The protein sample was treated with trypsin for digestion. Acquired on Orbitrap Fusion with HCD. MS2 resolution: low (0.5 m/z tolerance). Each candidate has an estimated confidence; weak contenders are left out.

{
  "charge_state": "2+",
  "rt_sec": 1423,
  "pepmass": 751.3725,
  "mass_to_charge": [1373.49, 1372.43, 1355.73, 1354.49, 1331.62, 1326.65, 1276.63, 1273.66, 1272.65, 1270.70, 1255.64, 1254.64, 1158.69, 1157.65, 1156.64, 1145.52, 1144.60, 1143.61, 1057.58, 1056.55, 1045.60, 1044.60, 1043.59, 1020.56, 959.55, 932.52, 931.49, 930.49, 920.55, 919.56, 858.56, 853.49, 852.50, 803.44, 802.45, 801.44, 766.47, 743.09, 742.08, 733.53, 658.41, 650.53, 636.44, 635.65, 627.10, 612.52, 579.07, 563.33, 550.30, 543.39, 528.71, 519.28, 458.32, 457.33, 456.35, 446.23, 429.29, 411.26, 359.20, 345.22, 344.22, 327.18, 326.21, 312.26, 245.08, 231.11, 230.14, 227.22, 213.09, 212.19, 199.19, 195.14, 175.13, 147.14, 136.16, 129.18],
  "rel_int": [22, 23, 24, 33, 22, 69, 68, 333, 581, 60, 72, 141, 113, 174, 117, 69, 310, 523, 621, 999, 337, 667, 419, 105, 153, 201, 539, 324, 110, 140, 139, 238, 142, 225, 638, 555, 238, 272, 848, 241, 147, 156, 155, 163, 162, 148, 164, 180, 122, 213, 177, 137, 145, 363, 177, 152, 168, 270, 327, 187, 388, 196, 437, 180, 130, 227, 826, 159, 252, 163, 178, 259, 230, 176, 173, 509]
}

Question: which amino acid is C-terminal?
Lysine, symbol K.

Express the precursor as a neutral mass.
It is 1500.730 Da, since (m/z − 1.00728) × 2 gives that value.

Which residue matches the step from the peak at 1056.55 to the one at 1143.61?
That is a gap of 87.06, so it matches serine (S) (residue mass 87.03).

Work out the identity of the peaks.
147.14 (y1+), 456.35 (y4+), 543.39 (y5+), 658.41 (y6+), 858.56 (y8+), 959.55 (y9+), 1056.55 (y10+), 528.71 (y10++), 1143.61 (y11+), 1272.65 (y12+), 230.14 (b2+), 446.23 (b4+), 129.18 (y1-H2O+), 1254.64 (y12-H2O+), 212.19 (b2-H2O+), 213.09 (b2-NH3+), 359.20 (b3+ or y3+), 742.08 (prec-H2O++), 1057.58 (y10+ isotope), 1144.60 (y11+ isotope), 1273.66 (y12+ isotope)

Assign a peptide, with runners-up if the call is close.
TQESPTAEDSPVLK [0.99]

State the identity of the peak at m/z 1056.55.
m/z 1056.55: y10+, the last 10 residues (PTAEDSPVLK), charge 1+.

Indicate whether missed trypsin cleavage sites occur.
No missed sites.

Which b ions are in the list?
b2 and b4.

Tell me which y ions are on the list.
y1, y4, y5, y6, y8, y9, y10, y11 and y12.